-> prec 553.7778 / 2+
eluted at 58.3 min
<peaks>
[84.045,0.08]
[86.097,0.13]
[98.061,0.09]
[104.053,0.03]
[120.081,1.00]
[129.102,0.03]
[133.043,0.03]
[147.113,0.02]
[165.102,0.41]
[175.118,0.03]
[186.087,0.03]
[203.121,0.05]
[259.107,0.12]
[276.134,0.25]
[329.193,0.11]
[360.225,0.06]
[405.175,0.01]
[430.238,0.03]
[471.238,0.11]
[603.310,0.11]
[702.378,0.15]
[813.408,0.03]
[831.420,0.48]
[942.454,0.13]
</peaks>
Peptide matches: {"FQEVNEGGVK": "99%"}
Formula: C48H75N13O17; Calculated monoisotopic mass: 1105.5404 Da; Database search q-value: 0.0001; Protein: Ribosomal RNA large subunit methyltransferase K/L (rlmL, Q88L39); Location: 531-540; Species: Pseudomonas putida; Neutral mass: 1105.541 Da; Order not fixed by the main ion series: F1-Q2, N5-E6, G7-V9
Matched peaks:
imm. E-18 84.05
imm. F 120.08
y1-18 129.10
y1 147.11
b2-17 259.11
b2 276.13
y4 360.23
b3 405.18
y9-18^2+ 471.24
y6 603.31
y7 702.38
y8-18 813.41
y8 831.42
y9-17 942.45

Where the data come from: The origin of the sample is Pseudomonas putida KT2440. The sample: strain: PaW85 (KT2440 isogenic); material: whole cells; genotype: truA deletion; medium: M9 glucose + casamino acids; time: mid-log phase. Peptides were generated by digestion with trypsin. Acquisition instrument: LTQ Orbitrap XL.